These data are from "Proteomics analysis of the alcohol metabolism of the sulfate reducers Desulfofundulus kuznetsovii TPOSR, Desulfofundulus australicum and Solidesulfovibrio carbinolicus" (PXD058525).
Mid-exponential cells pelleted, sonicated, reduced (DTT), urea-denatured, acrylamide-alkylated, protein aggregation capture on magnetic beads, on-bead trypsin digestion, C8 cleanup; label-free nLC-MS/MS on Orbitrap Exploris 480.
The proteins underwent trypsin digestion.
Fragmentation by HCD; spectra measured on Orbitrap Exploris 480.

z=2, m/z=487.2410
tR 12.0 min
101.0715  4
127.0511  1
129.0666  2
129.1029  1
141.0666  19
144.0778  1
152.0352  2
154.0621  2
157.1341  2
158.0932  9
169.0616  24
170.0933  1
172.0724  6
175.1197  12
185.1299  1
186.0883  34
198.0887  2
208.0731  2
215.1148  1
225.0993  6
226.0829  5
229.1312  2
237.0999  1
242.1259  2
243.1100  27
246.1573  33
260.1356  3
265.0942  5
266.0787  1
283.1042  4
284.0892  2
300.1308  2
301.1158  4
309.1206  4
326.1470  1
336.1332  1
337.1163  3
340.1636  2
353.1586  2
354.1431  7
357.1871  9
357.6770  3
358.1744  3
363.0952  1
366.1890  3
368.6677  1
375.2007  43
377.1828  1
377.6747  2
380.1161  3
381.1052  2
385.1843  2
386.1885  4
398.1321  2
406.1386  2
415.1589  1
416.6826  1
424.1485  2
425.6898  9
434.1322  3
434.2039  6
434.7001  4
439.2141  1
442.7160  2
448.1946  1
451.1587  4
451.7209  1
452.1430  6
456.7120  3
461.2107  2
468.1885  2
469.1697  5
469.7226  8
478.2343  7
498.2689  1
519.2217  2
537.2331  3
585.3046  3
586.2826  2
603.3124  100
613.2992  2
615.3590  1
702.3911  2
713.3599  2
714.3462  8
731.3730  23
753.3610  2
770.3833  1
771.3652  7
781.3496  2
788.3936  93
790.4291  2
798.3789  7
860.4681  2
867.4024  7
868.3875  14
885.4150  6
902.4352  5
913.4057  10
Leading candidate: ANGQDIEAR
Est. probability: 99%
Modifications: none | Precursor mass error: +5.1 ppm | Matched intensity: 73% | Source protein: L-threonine dehydrogenase (C3Y92_00550, A0A4P6HFU0) | Position in protein: 236-244 | Measured neutral mass: 972.467 Da | Cleavage: one end was not made by the enzyme | Order not fixed by the main ion series: D5-I6
Labelled peaks:
- y1+, 175.1197
- y2+, 246.1573
- y3+, 375.2007
- y5+, 603.3124
- y6+, 731.3730
- y6++, 366.1890
- y7+, 788.3936
- y8+, 902.4352
- y8++, 451.7209
- b2+, 186.0883
- b3+, 243.1100
- y2-NH3+, 229.1312
- y3-H2O+, 357.1871
- y3-NH3+, 358.1744
- y5-H2O+, 585.3046
- y5-NH3+, 586.2826
- y6-H2O+, 713.3599
- y6-NH3+, 714.3462
- y6-NH3++, 357.6770
- y7-H2O+, 770.3833
- y7-NH3+, 771.3652
- y7-NH3++, 386.1885
- y8-NH3+, 885.4150
- y8-H2O++, 442.7160
- b2-NH3+, 169.0616
- b3-H2O+, 225.0993
- b3-NH3+, 226.0829
- b4-H2O+, 353.1586
- b4-NH3+, 354.1431
- b5-H2O+, 468.1885
- b5-NH3+, 469.1697
- b8-H2O+, 781.3496
- a2+, 158.0932
- a3+, 215.1148
- precursor-H2O++, 478.2343
- int. NG-CO, 144.0778
- int. NG, 172.0724
- int. NGQ, 300.1308
- int. GQD, 301.1158
- int. NGQD, 415.1589
- immonium Q, 101.0715